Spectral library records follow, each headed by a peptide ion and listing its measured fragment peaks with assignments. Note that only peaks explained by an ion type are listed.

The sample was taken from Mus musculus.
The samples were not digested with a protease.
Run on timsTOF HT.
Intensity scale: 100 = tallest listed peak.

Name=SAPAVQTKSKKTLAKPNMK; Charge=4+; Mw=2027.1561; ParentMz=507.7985
                m/e  relative abundance          annotation
===========================================================
            468.282                  45             y17++++
            468.532                  61     y17++++ isotope
            489.252                  25                  y4
            534.985                   7              y14+++
            568.010                   8              y15+++
            591.687                  43              y16+++
            617.345                  12                  y5
            624.040                 100              y17+++
            688.382                  14                  y6
            737.943                   7               y13++
            801.969                  16               y14++
            851.506                  10               y15++
            887.022                   7               y16++
            902.513                  22                  y8
Match confidence: 0.99